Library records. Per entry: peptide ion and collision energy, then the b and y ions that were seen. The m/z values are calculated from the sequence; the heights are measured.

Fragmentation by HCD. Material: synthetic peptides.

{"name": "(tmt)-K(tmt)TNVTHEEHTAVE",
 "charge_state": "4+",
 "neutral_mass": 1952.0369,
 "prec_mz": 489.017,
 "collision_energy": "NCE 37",
 "moz": [148.060,247.129,344.742,380.569,401.763,423.584,451.297,466.598,501.821,512.284,545.967,569.646,570.351,634.872,699.393],
 "relInt": [67,21,5,8,43,26,23,45,44,98,32,24,29,65,100],
 "ann": ["y1","y2","b2^2","b6^3","b3^2","b7^3","b4^2","b8^3","b5^2","b9^3","b10^3","b11^3","b6^2","b7^2","b8^2"]}

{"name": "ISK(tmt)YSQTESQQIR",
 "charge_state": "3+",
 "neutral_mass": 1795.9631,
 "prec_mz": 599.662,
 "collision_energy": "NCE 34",
 "moz": [175.119,201.123,279.694,288.203,404.742,416.262,544.320,558.381,631.352,721.445,760.395,798.931,808.477,811.933,842.447,861.442,936.535,989.501,1076.533,1239.596],
 "relInt": [46,13,4,9,8,14,16,62,84,21,61,18,20,8,42,100,5,38,24,5],
 "ann": ["y1","b2","b3^2","y2","b5^2","y3","y4","b3","y5","b4","y6","y11^2","b5","b12^2","y12^2","y7","b6","y8","y9","y10"]}

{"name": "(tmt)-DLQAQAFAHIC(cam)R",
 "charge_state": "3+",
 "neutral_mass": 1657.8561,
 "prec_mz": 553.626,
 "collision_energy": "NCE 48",
 "moz": [175.119,293.150,328.668,335.150,345.197,448.234,458.281,585.293,586.340,656.330,657.377,785.435,803.398,856.473,874.435,1002.494],
 "relInt": [27,11,2,21,85,27,75,16,100,16,31,16,8,6,7,1],
 "ann": ["y1","y4^2","y5^2","y2","b1","y3","b2","y4","b3","y5","b4","b5","y6","b6","y7","y8"]}

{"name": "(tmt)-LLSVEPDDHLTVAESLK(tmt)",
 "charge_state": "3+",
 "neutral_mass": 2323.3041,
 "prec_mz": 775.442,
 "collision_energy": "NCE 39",
 "moz": [343.254,376.276,456.338,489.360,543.370,576.392,618.327,642.439,674.869,705.434,725.393,771.481,776.472,875.540,976.588,983.561,1089.672,1098.588],
 "relInt": [29,33,27,5,6,10,15,6,2,9,6,21,100,5,11,5,3,15],
 "ann": ["b1","y1","b2","y2","b3","y3","b9^2","b4","b10^2","y4","b11^2","b5","y5","y6","y7","b7","y8","b8"]}

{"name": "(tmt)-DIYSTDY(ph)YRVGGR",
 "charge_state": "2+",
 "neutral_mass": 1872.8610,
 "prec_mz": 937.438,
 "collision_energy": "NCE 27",
 "moz": [175.119,289.162,345.197,388.230,458.281,544.331,621.345,707.395,708.377,708.801,765.343,793.360,850.382,924.451,950.424,1065.451,1166.499,1167.481,1253.531,1416.594,1529.678],
 "relInt": [10,11,100,14,52,5,44,7,15,2,53,3,10,93,85,7,2,6,14,12,12],
 "ann": ["y1","y3","b1","y4","b2","y5","b3","y6","b4","y11^2","y12^2","b10^2","b12^2","b6","y7","y8","y9","b7","y10","y11","y12"]}

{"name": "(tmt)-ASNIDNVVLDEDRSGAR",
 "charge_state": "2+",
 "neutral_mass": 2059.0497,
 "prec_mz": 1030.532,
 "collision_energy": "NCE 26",
 "moz": [175.119,246.156,301.207,303.178,388.239,390.210,502.282,546.311,615.366,661.338,665.839,723.353,730.393,779.895,790.380,835.931,836.916,844.436,879.447,880.432,905.407,943.505,1018.491,1042.573,1117.560,1155.657,1216.628,1270.684,1330.671,1399.727,1445.698,1514.754,1670.855,1885.945],
 "relInt": [17,2,13,5,9,24,14,53,14,11,23,2,100,2,40,1,3,17,1,3,6,40,4,20,3,11,3,59,31,7,3,26,3,6],
 "ann": ["y1","y2","b1","y3","b2","y4","b3","y5","b4","y6","y12^2","y13^2","b5","y14^2","y7","b13^2","y15^2","b6","b14^2","y16^2","y8","b7","y9","b8","y10","b9","y11","b10","y12","b11","y13","b12","b13","b16"]}

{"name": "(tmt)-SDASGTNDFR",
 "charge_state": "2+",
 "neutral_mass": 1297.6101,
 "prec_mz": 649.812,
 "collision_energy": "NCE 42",
 "moz": [175.119,317.202,322.187,432.229,437.214,503.266,590.298,647.320,709.326,748.367,796.358,862.410,867.396,977.437,982.422],
 "relInt": [23,6,100,25,2,9,7,8,2,4,2,4,10,12,2],
 "ann": ["y1","b1","y2","b2","y3","b3","b4","b5","y6","b6","y7","b7","y8","b8","y9"]}

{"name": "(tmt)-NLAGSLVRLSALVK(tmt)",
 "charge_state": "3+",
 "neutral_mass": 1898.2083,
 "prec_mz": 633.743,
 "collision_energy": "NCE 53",
 "moz": [344.213,376.276,457.297,475.344,520.824,528.334,585.356,588.428,620.882,659.465,672.388,721.966,746.497,785.472,859.581,884.540,1040.641],
 "relInt": [100,61,53,32,3,34,41,11,3,6,69,2,9,24,4,7,2],
 "ann": ["b1","y1","b2","y2","b8^2","b3","b4","y3","b10^2","y4","b5","y12^2","y5","b6","y6","b7","b8"]}

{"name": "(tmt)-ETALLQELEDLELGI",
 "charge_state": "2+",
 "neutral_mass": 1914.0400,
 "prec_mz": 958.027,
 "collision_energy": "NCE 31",
 "moz": [132.102,189.123,302.207,531.298,644.382,757.466,885.524,1014.567,1127.651,1256.694,1371.720,1484.805,1613.847],
 "relInt": [3,16,8,19,68,84,67,100,33,32,68,17,24],
 "ann": ["y1","y2","y3","b3","b4","b5","b6","b7","b8","b9","b10","b11","b12"]}

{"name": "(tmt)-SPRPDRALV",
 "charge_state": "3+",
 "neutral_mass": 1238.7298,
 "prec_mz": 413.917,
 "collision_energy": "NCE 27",
 "moz": [285.682,317.202,391.722,414.255,670.388],
 "relInt": [3,1,2,100,2],
 "ann": ["b3^2","b1","b5^2","b2","y6"]}

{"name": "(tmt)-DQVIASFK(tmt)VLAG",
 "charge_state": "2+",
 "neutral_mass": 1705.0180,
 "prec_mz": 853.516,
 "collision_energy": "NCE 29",
 "moz": [345.197,473.256,572.324,674.405,685.408,716.487,723.940,756.445,780.482,816.000,843.477,863.555,950.587,990.546,1021.624,1134.708,1233.777,1361.835],
 "relInt": [19,18,24,49,21,6,77,14,100,80,8,6,14,4,21,20,5,8],
 "ann": ["b1","b2","b3","b8^2","b4","y5","b9^2","b5","b10^2","b11^2","b6","y6","y7","b7","y8","y9","y10","y11"]}

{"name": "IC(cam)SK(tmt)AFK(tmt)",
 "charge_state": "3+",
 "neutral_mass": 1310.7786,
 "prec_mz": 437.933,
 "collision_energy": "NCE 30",
 "moz": [274.122,359.710,376.276,476.323,519.839,523.344,594.381,599.855,718.412],
 "relInt": [8,2,29,17,100,19,22,79,1],
 "ann": ["b2","b4^2","y1","y4^2","y5^2","y2","y3","y6^2","b4"]}

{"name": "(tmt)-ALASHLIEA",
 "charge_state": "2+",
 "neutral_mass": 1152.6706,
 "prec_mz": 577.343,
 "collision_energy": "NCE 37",
 "moz": [219.098,301.207,355.213,411.755,414.291,468.297,485.328,532.819,572.361,709.419,822.503],
 "relInt": [1,2,100,22,3,2,6,1,28,10,1],
 "ann": ["y2","b1","b5^2","b6^2","b2","b7^2","b3","b8^2","b4","b5","b6"]}